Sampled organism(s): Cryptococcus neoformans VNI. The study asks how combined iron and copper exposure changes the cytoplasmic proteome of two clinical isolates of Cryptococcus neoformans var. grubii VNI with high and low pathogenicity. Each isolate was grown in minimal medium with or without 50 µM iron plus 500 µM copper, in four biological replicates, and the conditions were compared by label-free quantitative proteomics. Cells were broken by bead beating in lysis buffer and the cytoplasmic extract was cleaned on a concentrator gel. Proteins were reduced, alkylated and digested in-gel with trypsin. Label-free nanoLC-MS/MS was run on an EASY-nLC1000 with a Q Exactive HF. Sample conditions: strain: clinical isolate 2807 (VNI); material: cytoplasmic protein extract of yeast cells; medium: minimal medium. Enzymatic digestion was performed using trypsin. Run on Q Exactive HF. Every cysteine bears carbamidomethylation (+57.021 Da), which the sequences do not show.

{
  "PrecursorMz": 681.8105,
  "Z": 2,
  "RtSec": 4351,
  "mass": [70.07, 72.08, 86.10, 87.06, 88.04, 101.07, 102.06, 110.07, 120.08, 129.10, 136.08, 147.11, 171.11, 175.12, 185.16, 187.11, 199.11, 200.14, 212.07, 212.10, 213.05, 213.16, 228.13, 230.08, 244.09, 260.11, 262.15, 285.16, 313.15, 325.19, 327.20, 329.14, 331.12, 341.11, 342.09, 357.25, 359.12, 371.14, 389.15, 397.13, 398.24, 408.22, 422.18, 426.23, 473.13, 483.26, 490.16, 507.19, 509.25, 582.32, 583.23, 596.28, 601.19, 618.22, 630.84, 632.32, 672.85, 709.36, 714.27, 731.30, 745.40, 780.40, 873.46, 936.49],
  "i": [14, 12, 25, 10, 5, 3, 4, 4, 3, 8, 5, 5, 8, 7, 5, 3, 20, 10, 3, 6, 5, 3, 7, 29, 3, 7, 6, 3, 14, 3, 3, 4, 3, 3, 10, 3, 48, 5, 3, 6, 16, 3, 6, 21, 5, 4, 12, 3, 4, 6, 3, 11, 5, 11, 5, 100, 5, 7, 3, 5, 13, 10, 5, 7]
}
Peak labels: 175.12 y1 | 262.15 y2 | 422.18 y3 | 632.32 y5 | 745.40 y6 | 873.46 y7 | 230.08 b2 | 359.12 b3 | 490.16 b4 | 618.22 b5 | 731.30 b6 | 212.07 b2-H2O | 213.05 b2-NH3 | 341.11 b3-H2O | 342.09 b3-NH3 | 473.13 b4-NH3 | 601.19 b5-NH3 | 714.27 b6-NH3 | 88.04 a1 | 331.12 a3 | 244.09 int(NE) | 260.11 int(MQ) | 371.14 int(EMQ-H2O) | 389.15 int(EMQ) | 70.07 immonium P | 86.10 immonium L/I | 87.06 immonium N | 101.07 immonium Q | 102.06 immonium E
Sequences that fit:
- DNEMQIPICSR | high, 99%
Modified residues: only the fixed ones | Elemental formula: C54H91N17O20S2 | Monoisotopic mass: 1361.6068 Da | Precursor mass error: -0.2 ppm | Explained intensity: 60% | Backbone bonds with an ion: 8 of 10 | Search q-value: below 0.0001 | Source protein: Valine--tRNA ligase, mitochondrial (CNAG_07473, J9VNB3) | Taxon: Cryptococcus neoformans | Measured neutral mass: 1361.606 Da | Residues whose order the peaks leave open: D1-N2, P7-I8